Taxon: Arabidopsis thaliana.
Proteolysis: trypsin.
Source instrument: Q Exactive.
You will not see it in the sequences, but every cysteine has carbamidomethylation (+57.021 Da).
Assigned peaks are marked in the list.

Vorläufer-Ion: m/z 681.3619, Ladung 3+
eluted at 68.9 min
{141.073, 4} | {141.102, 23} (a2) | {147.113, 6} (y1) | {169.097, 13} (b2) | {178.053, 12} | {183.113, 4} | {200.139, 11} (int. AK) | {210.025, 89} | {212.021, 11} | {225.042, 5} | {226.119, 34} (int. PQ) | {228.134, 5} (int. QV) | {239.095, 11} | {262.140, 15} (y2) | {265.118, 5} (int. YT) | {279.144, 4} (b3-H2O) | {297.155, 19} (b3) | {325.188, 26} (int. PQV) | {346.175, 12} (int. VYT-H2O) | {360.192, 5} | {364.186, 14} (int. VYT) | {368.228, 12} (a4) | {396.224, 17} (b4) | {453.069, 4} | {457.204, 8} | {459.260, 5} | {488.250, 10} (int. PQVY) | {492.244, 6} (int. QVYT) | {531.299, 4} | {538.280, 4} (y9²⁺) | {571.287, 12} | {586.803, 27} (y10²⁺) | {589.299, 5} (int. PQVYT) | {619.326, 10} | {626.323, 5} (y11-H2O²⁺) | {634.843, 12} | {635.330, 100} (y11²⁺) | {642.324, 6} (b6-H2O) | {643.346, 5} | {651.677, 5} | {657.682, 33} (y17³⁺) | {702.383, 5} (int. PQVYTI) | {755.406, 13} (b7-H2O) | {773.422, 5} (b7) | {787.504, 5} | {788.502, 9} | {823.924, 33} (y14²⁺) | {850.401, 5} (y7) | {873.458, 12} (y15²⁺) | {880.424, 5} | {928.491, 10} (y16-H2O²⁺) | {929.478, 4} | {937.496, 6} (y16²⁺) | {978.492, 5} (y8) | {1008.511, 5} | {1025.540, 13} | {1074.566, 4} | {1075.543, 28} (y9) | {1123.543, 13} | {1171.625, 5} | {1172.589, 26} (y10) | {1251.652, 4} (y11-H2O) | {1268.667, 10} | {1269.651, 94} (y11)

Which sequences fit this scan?
APQVYTIPPPKEQ[Deamidated]MAKDK
Assignment confidence: fairly confident
Also possible: -